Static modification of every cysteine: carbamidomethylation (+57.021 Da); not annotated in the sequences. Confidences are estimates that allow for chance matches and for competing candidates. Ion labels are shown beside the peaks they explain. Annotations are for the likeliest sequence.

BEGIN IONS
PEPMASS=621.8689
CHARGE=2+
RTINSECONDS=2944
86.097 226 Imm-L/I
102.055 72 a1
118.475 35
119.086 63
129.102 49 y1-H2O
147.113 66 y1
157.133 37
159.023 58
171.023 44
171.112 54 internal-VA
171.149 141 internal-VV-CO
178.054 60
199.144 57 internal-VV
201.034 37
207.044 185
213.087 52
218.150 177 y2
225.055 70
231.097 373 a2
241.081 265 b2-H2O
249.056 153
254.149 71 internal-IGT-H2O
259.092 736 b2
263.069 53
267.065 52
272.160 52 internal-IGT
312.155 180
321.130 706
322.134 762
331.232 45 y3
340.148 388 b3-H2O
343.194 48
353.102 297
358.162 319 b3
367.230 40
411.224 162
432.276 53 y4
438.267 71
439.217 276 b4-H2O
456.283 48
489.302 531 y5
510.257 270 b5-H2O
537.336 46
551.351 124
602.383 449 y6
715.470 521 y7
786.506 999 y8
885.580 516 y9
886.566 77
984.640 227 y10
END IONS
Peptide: EEVVALIGTIAK - 99%
Mass error: +0.1 ppm
Explained intensity: 67%
Backbone bonds with an ion: 10 of 11
Source protein: Chaperone protein HtpG (htpG, A0A9R0NYC8)
Protein's organism: Amycolatopsis mediterranei

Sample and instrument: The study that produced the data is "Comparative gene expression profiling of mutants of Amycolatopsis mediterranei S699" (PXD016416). Organism(s): Amycolatopsis mediterranei S699. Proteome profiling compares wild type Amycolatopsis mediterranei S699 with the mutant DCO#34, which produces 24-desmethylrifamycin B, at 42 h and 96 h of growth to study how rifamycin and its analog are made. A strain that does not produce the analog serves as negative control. The sample: material: cells. Digestion enzyme: trypsin. Source instrument: Q Exactive.